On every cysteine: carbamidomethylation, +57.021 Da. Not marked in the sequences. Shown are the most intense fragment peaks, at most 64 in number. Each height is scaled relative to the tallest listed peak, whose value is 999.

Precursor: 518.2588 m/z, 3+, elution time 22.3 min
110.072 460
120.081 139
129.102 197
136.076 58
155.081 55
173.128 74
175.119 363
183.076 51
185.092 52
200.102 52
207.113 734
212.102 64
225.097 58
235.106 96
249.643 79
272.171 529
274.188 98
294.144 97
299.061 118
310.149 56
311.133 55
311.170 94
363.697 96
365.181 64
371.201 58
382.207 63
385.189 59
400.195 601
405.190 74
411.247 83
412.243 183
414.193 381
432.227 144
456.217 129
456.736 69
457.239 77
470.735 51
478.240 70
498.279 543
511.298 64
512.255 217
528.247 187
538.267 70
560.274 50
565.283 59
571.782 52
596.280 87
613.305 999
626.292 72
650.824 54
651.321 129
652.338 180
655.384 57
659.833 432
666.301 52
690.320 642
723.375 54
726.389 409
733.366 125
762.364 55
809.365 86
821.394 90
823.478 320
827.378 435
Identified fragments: 613.305 (y5); 207.113 (a2); 690.320 (b6); 498.279 (y4); 110.072 (Imm-H); 827.378 (b7); 659.833 (y11(2+)); 726.389 (y6); 414.193 (b7(2+)); 175.119 (y1); 512.255 (prec-H2O(3+)); 528.247 (b9(2+)); 432.227 (y7(2+)); 120.081 (Imm-F); 651.321 (y11-NH3(2+)); 456.217 (int(SRPD)); 733.366 (y12(2+)); 274.188 (y2); 294.144 (a3); 363.697 (y6(2+)); 235.106 (b2); 596.280 (y5-NH3); 809.365 (b7-H2O); 411.247 (y3); 249.643 (y4(2+)); 405.190 (b7-H2O(2+)); 478.240 (b4); 538.267 (y9(2+)); 225.097 (int(SH)); 650.824 (y11-H2O(2+)); 470.735 (b8(2+))
Matches:
#1 SFSRPDHLN[Deamidated]SHVR - near certain
Chemical formula: C66H101N23O21 | Calculated monoisotopic mass: 1551.7542 Da | Explained intensity: 67% | Protein match: Myc-associated zinc finger protein (MAZ, P56270) | Location: 345-357 | Species: Homo sapiens | Neutral mass: 1551.755 Da | Stretches of unproven order: S3-R4, P5-D6

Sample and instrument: Species of origin: Homo sapiens. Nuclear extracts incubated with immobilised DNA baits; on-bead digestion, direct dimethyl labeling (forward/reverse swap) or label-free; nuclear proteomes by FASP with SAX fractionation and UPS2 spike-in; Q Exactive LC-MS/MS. The protein sample was treated with trypsin for digestion. MS2 fragmentation method: HCD.